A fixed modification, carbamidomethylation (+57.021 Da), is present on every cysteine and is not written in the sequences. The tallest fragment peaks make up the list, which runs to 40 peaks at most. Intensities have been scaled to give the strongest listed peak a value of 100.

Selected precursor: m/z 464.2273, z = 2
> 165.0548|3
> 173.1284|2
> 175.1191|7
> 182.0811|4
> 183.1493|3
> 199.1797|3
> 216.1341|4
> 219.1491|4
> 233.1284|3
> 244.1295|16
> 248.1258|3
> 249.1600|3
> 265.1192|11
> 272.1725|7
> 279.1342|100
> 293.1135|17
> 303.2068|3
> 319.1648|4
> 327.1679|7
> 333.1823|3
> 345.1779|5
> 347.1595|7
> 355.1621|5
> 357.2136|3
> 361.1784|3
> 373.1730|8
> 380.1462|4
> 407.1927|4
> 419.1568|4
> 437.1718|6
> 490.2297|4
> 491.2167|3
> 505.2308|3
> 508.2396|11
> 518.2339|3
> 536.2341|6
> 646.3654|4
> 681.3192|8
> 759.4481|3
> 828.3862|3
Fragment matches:
182.0811	y1
279.1342	y2
293.1135	b2
380.1462	b3
437.1718	b4
536.2341	b5
419.1568	b4-H2O
265.1192	a2
508.2396	a5
244.1295	int(SGV)
357.2136	int(SGVI)
373.1730	int(ESGV)
Proposed sequence: YESGVIPY
ID confidence: confident, 99%
Other possibilities: none close
Explained intensity: 62% | Bonds covered: 6 of 7 | Observed mass: 926.440 Da | Cleavage: one end was not made by the enzyme

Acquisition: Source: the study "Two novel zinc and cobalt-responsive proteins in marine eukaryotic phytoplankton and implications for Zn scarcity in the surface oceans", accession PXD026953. The proteins had been digested by trypsin. Instrument for these spectra: Q Exactive.